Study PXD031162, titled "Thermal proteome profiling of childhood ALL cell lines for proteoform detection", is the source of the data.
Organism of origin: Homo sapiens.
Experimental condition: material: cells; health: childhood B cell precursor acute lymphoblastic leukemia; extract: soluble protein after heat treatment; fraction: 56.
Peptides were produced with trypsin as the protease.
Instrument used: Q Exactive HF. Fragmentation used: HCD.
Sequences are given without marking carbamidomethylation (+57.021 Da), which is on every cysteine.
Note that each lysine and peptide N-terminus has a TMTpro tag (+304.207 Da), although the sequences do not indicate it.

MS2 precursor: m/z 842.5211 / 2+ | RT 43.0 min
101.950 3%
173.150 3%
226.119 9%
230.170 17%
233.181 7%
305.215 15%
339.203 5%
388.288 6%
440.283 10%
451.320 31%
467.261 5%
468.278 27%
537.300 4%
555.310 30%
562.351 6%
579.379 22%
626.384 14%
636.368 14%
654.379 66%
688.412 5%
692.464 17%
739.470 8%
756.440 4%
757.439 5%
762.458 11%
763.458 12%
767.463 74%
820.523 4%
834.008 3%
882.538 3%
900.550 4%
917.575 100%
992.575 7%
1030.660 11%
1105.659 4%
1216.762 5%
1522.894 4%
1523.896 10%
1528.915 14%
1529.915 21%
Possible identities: {"YSVIPQIQK": 0.99}
Mods: only the fixed ones | Elemental formula: C66[13C]14H132N14[15N]4O20 | Monoisotopic mass: 1683.0216 Da | Matched intensity: 80% | Backbone bonds with an ion: 8 of 8 | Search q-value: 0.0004 | From protein: F-box only protein 4 (FBXO4, Q9UKT5) | Residues: 273-281 | Order not fixed by the main ion series: none
Assignments:
m/z 917.575: y_5
m/z 767.463: b_4
m/z 654.379: b_3
m/z 451.320: y_1
m/z 555.310: b_2
m/z 468.278: b_1
m/z 579.379: y_2
m/z 692.464: y_3
m/z 305.215: cleaved tag
m/z 626.384: a_3
m/z 636.368: b_3-H2O
m/z 1030.660: y_6
m/z 440.283: a_1
m/z 226.119: PQ internal
m/z 739.470: a_4
m/z 992.575: b_6
m/z 562.351: y_2-NH3
m/z 1216.762: y_8
m/z 339.203: IPQ internal
m/z 467.261: PQIQ internal
m/z 820.523: y_4
m/z 1105.659: b_7
m/z 537.300: b_2-H2O
m/z 900.550: y_5-NH3
m/z 834.008: p-NH3 2+